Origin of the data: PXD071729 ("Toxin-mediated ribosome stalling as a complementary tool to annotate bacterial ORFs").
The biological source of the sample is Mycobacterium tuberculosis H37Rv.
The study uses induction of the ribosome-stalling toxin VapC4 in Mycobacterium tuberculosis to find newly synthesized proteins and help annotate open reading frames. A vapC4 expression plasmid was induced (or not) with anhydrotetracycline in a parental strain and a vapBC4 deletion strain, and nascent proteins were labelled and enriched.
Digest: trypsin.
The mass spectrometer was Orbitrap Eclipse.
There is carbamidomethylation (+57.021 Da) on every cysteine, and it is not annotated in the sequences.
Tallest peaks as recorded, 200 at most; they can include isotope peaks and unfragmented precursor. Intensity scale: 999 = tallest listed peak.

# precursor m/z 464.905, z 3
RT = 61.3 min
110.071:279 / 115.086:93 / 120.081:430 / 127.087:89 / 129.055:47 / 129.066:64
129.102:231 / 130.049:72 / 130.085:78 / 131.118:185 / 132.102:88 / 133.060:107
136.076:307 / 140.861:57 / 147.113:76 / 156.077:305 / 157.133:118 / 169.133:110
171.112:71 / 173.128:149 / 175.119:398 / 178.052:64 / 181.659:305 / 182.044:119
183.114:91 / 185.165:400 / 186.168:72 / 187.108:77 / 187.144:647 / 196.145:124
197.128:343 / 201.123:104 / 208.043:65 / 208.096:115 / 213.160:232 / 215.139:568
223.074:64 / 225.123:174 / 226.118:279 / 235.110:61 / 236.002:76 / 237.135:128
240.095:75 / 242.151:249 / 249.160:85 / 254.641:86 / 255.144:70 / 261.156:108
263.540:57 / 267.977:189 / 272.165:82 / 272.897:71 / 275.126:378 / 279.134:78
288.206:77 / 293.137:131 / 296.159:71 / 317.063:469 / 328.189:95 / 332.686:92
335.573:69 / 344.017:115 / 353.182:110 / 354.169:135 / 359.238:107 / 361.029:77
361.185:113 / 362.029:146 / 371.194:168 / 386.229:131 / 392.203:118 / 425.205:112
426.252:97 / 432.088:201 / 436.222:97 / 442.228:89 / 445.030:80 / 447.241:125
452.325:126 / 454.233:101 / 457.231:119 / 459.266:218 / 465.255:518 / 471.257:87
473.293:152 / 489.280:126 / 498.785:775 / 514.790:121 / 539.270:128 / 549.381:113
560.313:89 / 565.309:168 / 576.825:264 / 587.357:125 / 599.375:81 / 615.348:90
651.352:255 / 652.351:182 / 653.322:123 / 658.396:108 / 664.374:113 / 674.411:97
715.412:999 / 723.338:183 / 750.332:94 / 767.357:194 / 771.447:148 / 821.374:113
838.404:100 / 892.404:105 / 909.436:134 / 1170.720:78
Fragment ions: y1 +H = 156.077; y2 +H = 293.137; y3 +V = 392.203; y4 +F = 539.270; y5 +N = 653.322; y6 +N = 767.357; y7 +A = 838.404; y8 +A = 909.436; b2 +LQ = 242.151; b3 +E = 371.194; y2-H2O = 275.126; y6-NH3 = 750.332; y7-NH3 = 821.374; y8-NH3 = 892.404; b2-NH3 = 225.123; b3-H2O = 353.182; b3-NH3 = 354.169; immonium H = 110.071; immonium F = 120.081
Best match: LQEIAANNFVHH (0.99)
Elemental formula: C62H93N19O18
Explained intensity: 19%
Backbone bonds with an ion: 10 of 11
Protein: Chaperone MoxR1 (moxR1, Q79FN7)
Species: Mycobacterium tuberculosis
Measured neutral mass: 1391.693 Da
Cleavage: one end was not made by the enzyme
Residues the ladder does not order: L1-Q2